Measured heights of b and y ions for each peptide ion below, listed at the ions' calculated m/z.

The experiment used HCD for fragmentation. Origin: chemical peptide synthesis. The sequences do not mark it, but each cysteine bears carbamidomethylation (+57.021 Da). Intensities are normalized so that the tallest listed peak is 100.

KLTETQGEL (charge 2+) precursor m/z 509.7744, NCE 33
132.10 (int. 100) "y(1)";
887.45 (int. 43) "b(8)";
758.40 (int. 39) "b(7)";
701.38 (int. 21) "b(6)";
472.28 (int. 17) "b(4)";
242.19 (int. 14) "b(2)";
343.23 (int. 14) "b(3)";
573.32 (int. 13) "b(5)";
379.71 (int. 10) "b(7)^2+";
318.17 (int. 5) "y(3)";
351.20 (int. 4) "b(6)^2+";
547.27 (int. 4) "y(5)";
261.14 (int. 3) "y(2)";
446.22 (int. 3) "y(4)";
287.17 (int. 1) "b(5)^2+"

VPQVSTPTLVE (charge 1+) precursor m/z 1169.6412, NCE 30
325.19 (int. 100) "b(3)";
558.31 (int. 54) "y(5)";
424.26 (int. 48) "b(4)";
612.34 (int. 24) "b(6)";
923.52 (int. 18) "b(9)";
511.29 (int. 15) "b(5)";
1022.59 (int. 8) "b(10)";
1070.57 (int. 8) "y(10)";
659.36 (int. 7) "y(6)";
197.13 (int. 6) "b(2)";
810.44 (int. 6) "b(8)";
360.21 (int. 3) "y(3)"

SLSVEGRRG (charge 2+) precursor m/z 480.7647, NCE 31
201.12 (int. 100) "b(2)";
223.14 (int. 65) "y(4)^2+";
380.71 (int. 65) "y(7)^2+";
760.41 (int. 62) "y(7)";
288.16 (int. 54) "b(3)";
445.26 (int. 35) "y(4)";
437.25 (int. 32) "y(8)^2+";
443.25 (int. 30) "b(8)^2+";
574.31 (int. 27) "y(5)";
673.37 (int. 19) "y(6)";
337.19 (int. 14) "y(6)^2+";
232.14 (int. 11) "y(2)";
729.39 (int. 11) "b(7)";
287.66 (int. 5) "y(5)^2+"